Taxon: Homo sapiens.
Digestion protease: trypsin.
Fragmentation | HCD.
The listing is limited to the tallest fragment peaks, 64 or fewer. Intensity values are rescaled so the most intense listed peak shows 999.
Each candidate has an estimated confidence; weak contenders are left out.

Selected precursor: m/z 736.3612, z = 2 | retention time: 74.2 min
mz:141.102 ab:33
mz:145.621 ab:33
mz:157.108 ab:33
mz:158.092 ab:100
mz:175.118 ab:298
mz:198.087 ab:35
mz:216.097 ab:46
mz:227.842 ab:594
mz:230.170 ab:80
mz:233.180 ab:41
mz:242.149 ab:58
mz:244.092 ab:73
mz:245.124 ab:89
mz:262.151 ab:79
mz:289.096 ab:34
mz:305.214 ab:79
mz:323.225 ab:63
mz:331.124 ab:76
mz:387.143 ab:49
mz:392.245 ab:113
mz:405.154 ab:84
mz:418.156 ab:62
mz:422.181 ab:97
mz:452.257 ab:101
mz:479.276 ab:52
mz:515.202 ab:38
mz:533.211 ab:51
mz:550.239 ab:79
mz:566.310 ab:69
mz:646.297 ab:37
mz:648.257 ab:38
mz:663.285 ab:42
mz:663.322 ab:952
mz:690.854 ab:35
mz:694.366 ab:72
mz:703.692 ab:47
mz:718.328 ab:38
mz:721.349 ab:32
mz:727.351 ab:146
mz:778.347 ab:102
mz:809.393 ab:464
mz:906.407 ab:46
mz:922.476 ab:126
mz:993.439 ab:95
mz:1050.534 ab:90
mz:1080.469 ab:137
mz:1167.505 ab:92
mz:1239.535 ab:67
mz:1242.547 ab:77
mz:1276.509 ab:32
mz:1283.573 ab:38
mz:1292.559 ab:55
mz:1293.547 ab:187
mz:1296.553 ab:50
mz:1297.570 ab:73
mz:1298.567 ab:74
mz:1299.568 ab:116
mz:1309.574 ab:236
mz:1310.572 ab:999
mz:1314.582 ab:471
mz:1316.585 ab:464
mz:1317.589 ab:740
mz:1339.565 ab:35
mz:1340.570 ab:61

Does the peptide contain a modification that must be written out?
Yes, this peptide has a TMTpro tag on the N-terminus and carbamidomethylation on C8.

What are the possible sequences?
(+304.21)-SSSQDLQC(+57.02)SR
How sure: confident
Could also be: -

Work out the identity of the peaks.
y1 +R 175.118 | y2 +S 262.151 | y3 +C(+57.02) 422.181 | y4 +Q 550.239 | y5 +L 663.322 | y6 +D 778.347 | y7 +Q 906.407 | y8 +S 993.439 | y9 +S 1080.469 | b1 +(+304.21)-S 392.245 | b2 +S 479.276 | b3 +S 566.310 | b4 +Q 694.366 | b5 +D 809.393 | b6 +L 922.476 | b7 +Q 1050.534 | y1-H2O 157.108 | y1-NH3 158.092 | y2-NH3 245.124 | y3-NH3 405.154 | y4-NH3 533.211 | y5-NH3 646.297 | precursor-H2O²⁺ 727.351 | int SQD 331.124 | int SSQD 418.156 | tag ion 305.214

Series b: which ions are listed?
b1, b2, b3, b4, b5, b6 and b7.

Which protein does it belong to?
Ephrin type-A receptor 7 (EPHA7, Q15375), residues 286 to 295.

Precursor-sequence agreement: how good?
The expected m/z is 736.3601, making the error +1.4 ppm.